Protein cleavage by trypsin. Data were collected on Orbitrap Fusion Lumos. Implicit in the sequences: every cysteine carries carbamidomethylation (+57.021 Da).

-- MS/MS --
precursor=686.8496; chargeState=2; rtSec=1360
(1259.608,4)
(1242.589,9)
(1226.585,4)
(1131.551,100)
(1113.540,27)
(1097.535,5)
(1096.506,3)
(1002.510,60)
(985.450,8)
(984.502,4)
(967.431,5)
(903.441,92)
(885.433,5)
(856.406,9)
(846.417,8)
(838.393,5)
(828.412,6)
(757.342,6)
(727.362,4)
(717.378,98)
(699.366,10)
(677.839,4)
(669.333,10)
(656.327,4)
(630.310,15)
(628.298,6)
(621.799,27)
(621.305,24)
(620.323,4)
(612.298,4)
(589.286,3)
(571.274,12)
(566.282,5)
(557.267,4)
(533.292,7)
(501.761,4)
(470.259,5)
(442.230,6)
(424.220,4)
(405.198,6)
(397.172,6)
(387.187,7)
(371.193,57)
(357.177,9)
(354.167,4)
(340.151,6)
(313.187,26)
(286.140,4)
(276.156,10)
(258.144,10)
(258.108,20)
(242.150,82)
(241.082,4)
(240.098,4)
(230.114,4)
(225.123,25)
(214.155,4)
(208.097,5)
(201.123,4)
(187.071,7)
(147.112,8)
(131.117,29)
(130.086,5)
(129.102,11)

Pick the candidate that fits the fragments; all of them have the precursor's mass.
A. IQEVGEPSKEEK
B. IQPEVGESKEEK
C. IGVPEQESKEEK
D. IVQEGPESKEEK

It is A, IQEVGEPSKEEK. The counts of b and y ions that match are 20 for A, 12 for B, 9 for C and 12 for D.

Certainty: secure, 99%
Ions assigned: 1131.551 [y10]; 717.378 [y6]; 903.441 [y8]; 242.150 [b2]; 1002.510 [y9]; 371.193 [b3]; 1113.540 [y10-H2O]; 621.799 [y11-NH3(2+)]; 313.187 [internal PSK]; 225.123 [b2-NH3]; 621.305 [y11-H2O(2+)]; 258.108 [internal QE]; 630.310 [y11(2+)]; 571.274 [internal PSKEE]; 129.102 [y1-H2O]; 276.156 [y2]; 699.366 [y6-H2O]; 258.144 [y2-H2O]; 1242.589 [y11-NH3]; 357.177 [internal QEV]; 846.417 [y7]; 147.112 [y1]; 187.071 [internal GE]; 533.292 [y4]; 387.187 [y3-H2O]; 405.198 [y3]; 442.230 [internal EPSK]; 828.412 [y7-H2O]; 470.259 [b4]; 1097.535 [b10]; 885.433 [y8-H2O]; 566.282 [y10(2+)]; 130.086 [y1-NH3]; 354.167 [b3-NH3]; 214.155 [a2]; 501.761 [y9(2+)]; 230.114 [internal QE-CO]; 557.267 [y10-H2O(2+)]; 620.323 [y5]; 1226.585 [b11]; 286.140 [internal EVG]; 984.502 [y9-H2O]; 656.327 [b6]; 240.098 [internal QE-H2O]; 677.839 [prec-H2O(2+)]; 1259.608 [y11]